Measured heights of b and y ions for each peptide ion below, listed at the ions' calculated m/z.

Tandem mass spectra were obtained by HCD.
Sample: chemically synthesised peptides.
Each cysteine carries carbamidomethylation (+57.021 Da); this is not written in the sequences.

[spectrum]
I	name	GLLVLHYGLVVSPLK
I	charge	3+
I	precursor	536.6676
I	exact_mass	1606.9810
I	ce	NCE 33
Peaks
(147.113) 145 y1
(171.113) 308 b2
(284.197) 190 b3
(357.250) 159 y3
(444.282) 206 y4
(543.350) 165 y5
(556.827) 457 y10(2+)
(613.369) 434 y11(2+)
(642.419) 181 y6
(662.903) 428 y12(2+)
(719.445) 999 y13(2+)
(796.472) 92 b7
(812.524) 209 y8
(966.577) 93 b9
(975.587) 378 y9

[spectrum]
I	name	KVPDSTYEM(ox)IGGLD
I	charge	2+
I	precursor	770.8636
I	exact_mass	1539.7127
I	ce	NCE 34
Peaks
(134.045) 170 y1
(228.171) 702 b2
(247.129) 999 y2
(304.150) 104 y3
(325.223) 58 b3
(361.172) 293 y4
(440.250) 134 b4
(460.722) 126 b8(2+)
(474.256) 214 y5
(527.282) 58 b5
(534.239) 425 b9(2+)
(590.781) 65 b10(2+)
(619.292) 124 b11(2+)
(621.291) 99 y6
(628.330) 243 b6
(647.803) 95 b12(2+)
(704.345) 48 b13(2+)
(791.393) 257 b7
(920.436) 532 b8
(1067.471) 748 b9
(1180.555) 159 b10
(1237.577) 75 b11
(1294.598) 354 b12
(1313.557) 55 y12

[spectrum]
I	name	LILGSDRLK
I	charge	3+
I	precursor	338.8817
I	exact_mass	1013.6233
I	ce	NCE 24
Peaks
(147.113) 26 y1
(208.653) 4 y3(2+)
(227.175) 141 b2
(260.197) 6 y2
(266.166) 1 y4(2+)
(309.682) 47 y5(2+)
(338.193) 226 y6(2+)
(340.259) 1 b3
(394.735) 999 y7(2+)
(416.298) 42 y3
(451.277) 143 y8(2+)
(531.325) 30 y4
(618.357) 140 y5
(675.378) 569 y6
(755.441) 2 b7
(788.462) 55 y7

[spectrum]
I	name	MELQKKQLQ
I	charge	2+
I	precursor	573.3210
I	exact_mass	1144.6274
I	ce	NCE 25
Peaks
(147.076) 580 y1
(260.160) 215 y2
(261.090) 634 b2
(374.174) 175 b3
(386.737) 31 y6(2+)
(388.219) 55 y3
(443.279) 999 y7(2+)
(500.286) 554 b8(2+)
(502.233) 106 b4
(507.801) 273 y8(2+)
(516.314) 212 y4
(630.328) 31 b5
(644.409) 327 y5
(758.423) 86 b6
(772.468) 297 y6
(885.552) 419 y7
(999.566) 435 b8
(1014.594) 55 y8

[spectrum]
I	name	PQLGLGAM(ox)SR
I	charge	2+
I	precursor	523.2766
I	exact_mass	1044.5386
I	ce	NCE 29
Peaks
(175.119) 26 y1
(226.119) 999 b2
(262.151) 16 y2
(325.668) 9 y6(2+)
(339.203) 262 b3
(396.224) 75 b4
(409.186) 25 y3
(474.750) 42 y9(2+)
(480.223) 50 y4
(509.308) 52 b5
(537.245) 350 y5
(637.367) 9 b7
(650.329) 109 y6
(707.350) 641 y7
(820.435) 875 y8
(948.493) 120 y9

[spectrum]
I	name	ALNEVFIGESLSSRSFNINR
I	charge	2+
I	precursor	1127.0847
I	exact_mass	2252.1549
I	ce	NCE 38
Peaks
(175.119) 850 y1
(185.128) 426 b2
(289.162) 98 y2
(299.171) 743 b3
(428.214) 999 b4
(527.282) 402 b5
(640.839) 437 y11(2+)
(663.357) 71 y5
(674.351) 90 b6
(750.389) 305 y6
(863.947) 74 y15(2+)
(913.481) 248 y16(2+)

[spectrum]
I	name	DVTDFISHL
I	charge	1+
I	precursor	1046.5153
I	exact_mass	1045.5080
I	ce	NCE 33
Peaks
(215.103) 419 b2
(269.161) 999 y2
(316.150) 142 b3
(356.193) 869 y3
(431.177) 663 b4
(469.277) 190 y4
(578.246) 420 b5
(616.345) 176 y5
(691.330) 118 b6
(731.372) 69 y6
(778.362) 81 b7
(832.420) 53 y7
(915.421) 78 b8
(931.488) 28 y8

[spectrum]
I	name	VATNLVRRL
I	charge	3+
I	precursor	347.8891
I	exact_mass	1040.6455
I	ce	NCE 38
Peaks
(132.102) 242 y1
(171.113) 267 b2
(272.190) 347 y4(2+)
(288.203) 451 y2
(328.732) 157 y5(2+)
(385.753) 228 y6(2+)
(436.277) 597 y7(2+)
(444.304) 38 y3
(471.796) 999 y8(2+)
(543.373) 188 y4
(656.457) 32 y5
(770.500) 83 y6